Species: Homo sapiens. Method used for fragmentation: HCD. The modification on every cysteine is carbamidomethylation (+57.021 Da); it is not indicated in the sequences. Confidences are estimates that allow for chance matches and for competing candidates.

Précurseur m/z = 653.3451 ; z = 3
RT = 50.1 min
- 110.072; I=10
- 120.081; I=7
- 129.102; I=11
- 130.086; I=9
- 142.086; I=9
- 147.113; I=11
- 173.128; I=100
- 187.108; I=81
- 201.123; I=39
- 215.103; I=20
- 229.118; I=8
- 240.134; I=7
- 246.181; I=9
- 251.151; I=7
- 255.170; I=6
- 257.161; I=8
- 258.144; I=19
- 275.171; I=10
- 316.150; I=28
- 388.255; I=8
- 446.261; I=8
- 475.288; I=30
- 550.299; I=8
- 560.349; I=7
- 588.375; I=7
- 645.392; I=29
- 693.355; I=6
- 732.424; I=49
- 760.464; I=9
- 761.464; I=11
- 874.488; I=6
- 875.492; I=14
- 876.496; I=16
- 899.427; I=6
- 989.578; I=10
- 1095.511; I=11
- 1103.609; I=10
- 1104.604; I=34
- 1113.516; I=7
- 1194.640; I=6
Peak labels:
  147.113 y1
  275.171 y2
  388.255 y3
  475.288 y4
  588.375 y5
  645.392 y6
  732.424 y7
  1194.640 y11
  215.103 b2
  693.355 b6
  1113.516 b10
  129.102 y1-H2O
  130.086 y1-NH3
  257.161 y2-H2O
  258.144 y2-NH3
  1095.511 b10-H2O
  187.108 a2
  173.128 SL-CO internal
  201.123 SL internal
  229.118 LD internal
  251.151 LH internal
  316.150 DSL internal
  110.072 immonium H
  120.081 immonium F
Peptide call: N[+0.9840]VLDLHAFDSLSGISLQK [99%]
Modifications: deamidation on N1
Elemental formula: C87H140N22O29
Theoretical neutral mass: 1957.0157 Da
Precursor mass error: -1.1 ppm
Cleavages seen: 11 of 17
Observed mass: 1957.013 Da
Residues whose order the peaks leave open: N1-V2, L3-H6, F8-S10